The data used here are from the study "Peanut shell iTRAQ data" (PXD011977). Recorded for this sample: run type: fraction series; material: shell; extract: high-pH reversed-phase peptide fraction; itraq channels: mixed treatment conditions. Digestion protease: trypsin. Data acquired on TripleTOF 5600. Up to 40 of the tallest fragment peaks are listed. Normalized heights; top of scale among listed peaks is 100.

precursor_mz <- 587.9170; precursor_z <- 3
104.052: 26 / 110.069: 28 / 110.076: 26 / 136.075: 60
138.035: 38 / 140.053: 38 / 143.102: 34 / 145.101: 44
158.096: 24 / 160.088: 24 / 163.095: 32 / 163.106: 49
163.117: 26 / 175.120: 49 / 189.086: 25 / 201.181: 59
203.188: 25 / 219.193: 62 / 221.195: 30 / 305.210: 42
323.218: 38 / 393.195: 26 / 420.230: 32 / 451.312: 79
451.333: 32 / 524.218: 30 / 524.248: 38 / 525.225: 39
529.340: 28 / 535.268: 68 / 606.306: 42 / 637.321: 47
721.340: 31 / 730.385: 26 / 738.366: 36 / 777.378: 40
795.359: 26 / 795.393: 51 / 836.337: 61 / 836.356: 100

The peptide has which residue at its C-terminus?
The residue is arginine (R).

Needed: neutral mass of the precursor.
The calculation (m/z − 1.00728) × 3 returns 1760.729 Da.

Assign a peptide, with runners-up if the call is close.
(+304.21)-DDADDMGTLMMSR
Probability correct: 99%

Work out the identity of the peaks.
175.120 y1, 393.195 y3, 637.321 y5, 738.366 y6, 795.393 y7, 535.268 b2, 606.306 b3, 721.340 b4, 836.356 b5, 777.378 y7-18, 104.052 imm. M

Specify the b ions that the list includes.
b2, b3, b4 and b5.

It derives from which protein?
BRCT domain-containing protein (Ahy_B10g105951, A0A444X9A2), residues 424 to 436; the same sequence is also encoded elsewhere (other genes: 1).

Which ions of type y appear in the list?
y1, y3, y5, y6 and y7.

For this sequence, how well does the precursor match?
Taking 587.9301 as the calculated m/z, the error equals -22.4 ppm.